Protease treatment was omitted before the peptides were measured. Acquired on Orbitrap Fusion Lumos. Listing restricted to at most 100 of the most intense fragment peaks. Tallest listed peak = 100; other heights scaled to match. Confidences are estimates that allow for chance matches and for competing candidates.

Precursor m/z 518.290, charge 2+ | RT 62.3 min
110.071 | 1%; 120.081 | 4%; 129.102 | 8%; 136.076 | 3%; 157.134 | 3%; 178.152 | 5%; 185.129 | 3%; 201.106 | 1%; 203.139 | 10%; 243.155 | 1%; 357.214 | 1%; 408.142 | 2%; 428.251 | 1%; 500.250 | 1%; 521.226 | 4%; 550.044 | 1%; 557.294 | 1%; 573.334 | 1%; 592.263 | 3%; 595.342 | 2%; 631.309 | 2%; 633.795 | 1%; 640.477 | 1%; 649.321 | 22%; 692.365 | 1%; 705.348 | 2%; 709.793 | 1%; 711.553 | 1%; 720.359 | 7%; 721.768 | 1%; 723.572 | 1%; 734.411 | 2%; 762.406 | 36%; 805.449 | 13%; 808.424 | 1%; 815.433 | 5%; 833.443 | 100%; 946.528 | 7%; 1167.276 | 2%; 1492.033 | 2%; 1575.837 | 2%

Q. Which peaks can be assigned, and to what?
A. 136.076 is imm(Y); 185.129 is y2-H2O; 203.139 is y2; 357.214 is b3; 408.142 is internal DEY; 521.226 is internal LDEY; 631.309 is b5-H2O; 649.321 is b5; 734.411 is a6; 762.406 is b6; 805.449 is a7; 815.433 is b7-H2O; 833.443 is b7; 946.528 is b8

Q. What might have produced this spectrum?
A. KLDEYIAIA - high

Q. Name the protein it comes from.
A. REST corepressor 1 (RCOR1, Q9UKL0), residues 148 to 156 (shared; other genes: 1).